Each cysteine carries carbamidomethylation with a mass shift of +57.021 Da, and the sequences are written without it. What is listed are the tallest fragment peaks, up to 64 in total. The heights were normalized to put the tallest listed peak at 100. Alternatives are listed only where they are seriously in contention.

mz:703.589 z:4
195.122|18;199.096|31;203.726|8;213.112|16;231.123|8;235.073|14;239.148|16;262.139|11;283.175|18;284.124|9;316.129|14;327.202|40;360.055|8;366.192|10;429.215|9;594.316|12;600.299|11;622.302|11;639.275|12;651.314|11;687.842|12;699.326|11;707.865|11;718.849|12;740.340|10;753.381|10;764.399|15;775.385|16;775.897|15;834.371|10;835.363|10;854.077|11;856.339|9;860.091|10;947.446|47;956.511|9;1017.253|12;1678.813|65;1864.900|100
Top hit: SM[+15.9949]GGKEDLIWELLNQAQEHFGKDK with a sodium ion in place of a proton (+21.982 Da) (unlocalised) (confidence 0.40)
Precursor neutral mass: 2810.327 Da
Interpreted peaks:
195.122|18 [unassigned];199.096|31 [unassigned];203.726|8 [unassigned];213.112|16 [unassigned];231.123|8 [unassigned];235.073|14 [b(2)];239.148|16 [unassigned];262.139|11 [y(2)];283.175|18 [unassigned];284.124|9 [unassigned];316.129|14 [unassigned];327.202|40 [unassigned];360.055|8 [unassigned];366.192|10 [y(6)^2+];429.215|9 [unassigned];594.316|12 [y(5)];600.299|11 [unassigned];622.302|11 [y(15)^3+];639.275|12 [unassigned];651.314|11 [y(11)^2+];687.842|12 [unassigned];699.326|11 [b(12)^2+];707.865|11 [y(12)^2+];718.849|12 [unassigned];740.340|10 [unassigned];753.381|10 [unassigned];764.399|15 [y(13)^2+];775.385|16 [unassigned];775.897|15 [unassigned];834.371|10 [b(8)];835.363|10 [unassigned];854.077|11 [unassigned];856.339|9 [unassigned];860.091|10 [unassigned];947.446|47 [b(9)];956.511|9 [unassigned];1017.253|12 [unassigned];1678.813|65 [y(14)];1864.900|100 [y(15)]

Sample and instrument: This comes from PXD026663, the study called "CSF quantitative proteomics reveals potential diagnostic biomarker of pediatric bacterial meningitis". The sample is from Homo sapiens. Experimental condition: material: cerebrospinal fluid. Protease: trypsin. MS instrument: Q Exactive. Where isotope peaks gave a fragment's charge, it was converted to its singly charged m/z.